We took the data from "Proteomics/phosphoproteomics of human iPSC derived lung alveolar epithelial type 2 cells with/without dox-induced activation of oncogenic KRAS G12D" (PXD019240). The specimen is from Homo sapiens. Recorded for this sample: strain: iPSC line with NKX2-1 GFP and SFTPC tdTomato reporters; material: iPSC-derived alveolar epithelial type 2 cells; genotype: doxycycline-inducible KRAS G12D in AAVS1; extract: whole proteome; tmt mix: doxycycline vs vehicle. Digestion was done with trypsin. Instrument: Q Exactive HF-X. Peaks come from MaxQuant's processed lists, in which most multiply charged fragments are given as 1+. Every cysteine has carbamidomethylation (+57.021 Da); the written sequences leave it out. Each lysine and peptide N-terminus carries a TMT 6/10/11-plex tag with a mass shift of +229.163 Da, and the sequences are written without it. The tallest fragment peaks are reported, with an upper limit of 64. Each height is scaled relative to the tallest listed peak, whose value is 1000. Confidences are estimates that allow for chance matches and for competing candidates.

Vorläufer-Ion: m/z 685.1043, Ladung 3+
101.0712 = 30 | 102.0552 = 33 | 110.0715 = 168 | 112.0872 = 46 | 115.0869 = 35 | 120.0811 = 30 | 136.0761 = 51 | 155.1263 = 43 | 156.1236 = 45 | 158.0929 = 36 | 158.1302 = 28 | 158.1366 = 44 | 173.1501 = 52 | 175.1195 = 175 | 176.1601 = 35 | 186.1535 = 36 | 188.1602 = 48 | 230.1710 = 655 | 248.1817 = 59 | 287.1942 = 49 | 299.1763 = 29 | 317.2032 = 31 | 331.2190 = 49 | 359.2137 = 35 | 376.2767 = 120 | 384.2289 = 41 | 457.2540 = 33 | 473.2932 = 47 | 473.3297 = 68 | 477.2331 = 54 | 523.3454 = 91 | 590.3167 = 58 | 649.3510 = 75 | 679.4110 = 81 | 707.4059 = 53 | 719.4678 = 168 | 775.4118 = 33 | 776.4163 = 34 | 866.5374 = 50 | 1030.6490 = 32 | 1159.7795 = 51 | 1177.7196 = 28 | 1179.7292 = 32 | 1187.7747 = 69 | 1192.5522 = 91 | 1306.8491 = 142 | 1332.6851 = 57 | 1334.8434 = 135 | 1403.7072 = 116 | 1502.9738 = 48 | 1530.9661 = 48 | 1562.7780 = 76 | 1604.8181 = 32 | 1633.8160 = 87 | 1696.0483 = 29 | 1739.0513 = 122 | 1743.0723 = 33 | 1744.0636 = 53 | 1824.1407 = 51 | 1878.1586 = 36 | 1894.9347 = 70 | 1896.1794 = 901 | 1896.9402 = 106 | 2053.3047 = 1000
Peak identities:
376.28  y1+ +K
523.35  y2+ +F
719.47  y4+ +PV
866.54  y5+ +F
359.21  b1+ +E
1187.77  b4+ +NKK
1334.84  b5+ +F
1530.97  b7+ +PV
331.22  a1+
1159.78  a4+
1306.85  a5+
1502.97  a7+
2053.30  parent+
102.06  imm. E
120.08  imm. F
230.17  whole tag
First choice: ENKKFPVFK
ID confidence: fairly confident
Other contenders: none
Modified residues: only the fixed ones
Formula: C87[13C]16H165N17[15N]4O21
Theoretical neutral mass: 2052.2907 Da
Precursor mass error: +0.2 ppm
Share of listed intensity explained: 43%
Bonds covered: 5 of 8
Source protein: Cystatin-B (CSTB, P04080)
Location: 31-39
Species: Homo sapiens
Observed mass: 2052.291 Da
Stretches of unproven order: N2-K4, P6-V7